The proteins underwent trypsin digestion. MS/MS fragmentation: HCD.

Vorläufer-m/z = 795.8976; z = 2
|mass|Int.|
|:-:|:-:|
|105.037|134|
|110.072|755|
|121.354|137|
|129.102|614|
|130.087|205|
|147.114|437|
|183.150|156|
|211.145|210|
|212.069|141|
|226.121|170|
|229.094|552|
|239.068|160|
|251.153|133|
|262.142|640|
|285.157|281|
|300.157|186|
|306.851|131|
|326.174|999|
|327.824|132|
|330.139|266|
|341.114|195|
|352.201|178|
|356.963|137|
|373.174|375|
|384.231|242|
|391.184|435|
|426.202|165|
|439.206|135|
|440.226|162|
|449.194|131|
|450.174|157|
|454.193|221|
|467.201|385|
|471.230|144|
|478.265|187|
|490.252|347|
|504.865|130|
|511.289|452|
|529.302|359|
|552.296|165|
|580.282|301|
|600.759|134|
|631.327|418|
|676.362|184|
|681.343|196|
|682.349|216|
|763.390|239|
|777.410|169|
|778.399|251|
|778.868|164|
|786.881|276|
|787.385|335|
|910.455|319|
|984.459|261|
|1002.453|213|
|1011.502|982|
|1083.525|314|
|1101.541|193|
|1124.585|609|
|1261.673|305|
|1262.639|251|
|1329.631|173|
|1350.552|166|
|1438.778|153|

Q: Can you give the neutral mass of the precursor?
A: 1589.781 Da, which is the difference m/z − 1.00728 multiplied by 2.

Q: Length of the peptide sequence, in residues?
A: The peptide has 14 residues.

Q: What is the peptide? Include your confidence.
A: {"NNTHLTFSSVVEDK": "confident"}

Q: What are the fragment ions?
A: {"110.07": "immonium H", "129.10": "y1-H2O", "130.09": "y1-NH3", "147.11": "y1", "212.07": "b2-NH3", "229.09": "b2", "251.15": "internal HL", "262.14": "y2", "330.14": "b3", "352.20": "internal THL", "373.17": "y3-H2O", "391.18": "y3", "439.21": "a4", "449.19": "b4-H2O", "450.17": "b4-NH3", "467.20": "b4", "490.25": "y4", "580.28": "b5", "631.33": "y11++", "676.36": "y6", "681.34": "b6", "763.39": "y7", "786.88": "parent-H2O++", "787.39": "parent-NH3++", "910.46": "y8", "984.46": "b9-H2O", "1002.45": "b9", "1011.50": "y9", "1083.53": "b10-H2O", "1101.54": "b10", "1124.59": "y10", "1329.63": "b12"}

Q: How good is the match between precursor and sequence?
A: Theoretical m/z 795.8916; mass error +7.6 ppm.

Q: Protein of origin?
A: Small ribosomal subunit protein uS11m (MRPS18, P42847), residues 85 to 98.

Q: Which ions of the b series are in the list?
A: b2, b3, b4, b5, b6, b9, b10 and b12.